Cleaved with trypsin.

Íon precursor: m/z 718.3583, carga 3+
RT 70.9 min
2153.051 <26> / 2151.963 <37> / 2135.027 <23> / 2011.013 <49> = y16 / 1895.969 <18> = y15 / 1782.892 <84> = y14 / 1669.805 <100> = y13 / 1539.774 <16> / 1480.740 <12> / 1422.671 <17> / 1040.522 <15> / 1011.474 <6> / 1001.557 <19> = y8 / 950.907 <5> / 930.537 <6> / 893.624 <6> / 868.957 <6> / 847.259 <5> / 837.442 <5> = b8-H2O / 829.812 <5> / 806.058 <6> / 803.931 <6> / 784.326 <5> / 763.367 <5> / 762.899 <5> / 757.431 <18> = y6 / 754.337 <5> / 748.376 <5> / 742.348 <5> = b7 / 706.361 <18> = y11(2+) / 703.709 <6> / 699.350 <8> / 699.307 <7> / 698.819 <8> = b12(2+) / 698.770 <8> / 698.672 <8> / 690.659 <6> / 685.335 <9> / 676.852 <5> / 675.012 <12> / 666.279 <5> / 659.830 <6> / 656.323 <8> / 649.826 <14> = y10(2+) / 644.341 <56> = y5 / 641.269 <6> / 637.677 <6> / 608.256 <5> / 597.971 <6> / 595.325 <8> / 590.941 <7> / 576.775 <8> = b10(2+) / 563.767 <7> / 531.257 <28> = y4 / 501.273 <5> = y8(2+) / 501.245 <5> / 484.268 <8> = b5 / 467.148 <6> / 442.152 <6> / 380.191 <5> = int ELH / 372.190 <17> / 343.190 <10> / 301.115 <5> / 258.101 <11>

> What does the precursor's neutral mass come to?
With 1.00728 as the proton mass, (m/z − 1.00728) × 3 = 2152.053 Da.

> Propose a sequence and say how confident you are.
1. AADILEELHC(cam)PFIINQNR	firm, 99%

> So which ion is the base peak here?
The ion y13 accounts for m/z 1669.805: the last 13 residues (EELHCPFIINQNR), charge 1+.